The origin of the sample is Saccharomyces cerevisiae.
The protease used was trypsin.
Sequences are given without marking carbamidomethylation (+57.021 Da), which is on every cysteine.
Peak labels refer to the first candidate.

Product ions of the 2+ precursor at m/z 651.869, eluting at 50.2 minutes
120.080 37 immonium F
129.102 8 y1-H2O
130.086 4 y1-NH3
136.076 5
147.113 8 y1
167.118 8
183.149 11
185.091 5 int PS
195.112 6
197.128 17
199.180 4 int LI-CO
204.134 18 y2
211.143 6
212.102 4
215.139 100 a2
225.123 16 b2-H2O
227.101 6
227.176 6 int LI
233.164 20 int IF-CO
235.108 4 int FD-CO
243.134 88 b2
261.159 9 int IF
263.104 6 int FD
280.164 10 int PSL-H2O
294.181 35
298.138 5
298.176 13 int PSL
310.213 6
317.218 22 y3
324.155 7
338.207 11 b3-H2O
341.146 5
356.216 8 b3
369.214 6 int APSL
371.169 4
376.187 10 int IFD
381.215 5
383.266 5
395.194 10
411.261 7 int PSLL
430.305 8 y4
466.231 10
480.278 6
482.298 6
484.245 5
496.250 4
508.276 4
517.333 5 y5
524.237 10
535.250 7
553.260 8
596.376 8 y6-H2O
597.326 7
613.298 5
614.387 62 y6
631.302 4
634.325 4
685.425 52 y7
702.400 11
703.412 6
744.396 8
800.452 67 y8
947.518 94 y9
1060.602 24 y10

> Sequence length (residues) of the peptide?
A total of 12 residues.

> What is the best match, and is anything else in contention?
ELIFDAPSLLGK
Match probability: 0.99
Close rivals: nothing close

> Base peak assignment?
For m/z 215.139, the assignment is a2: the first 2 residues (EL), charge 1+, minus CO.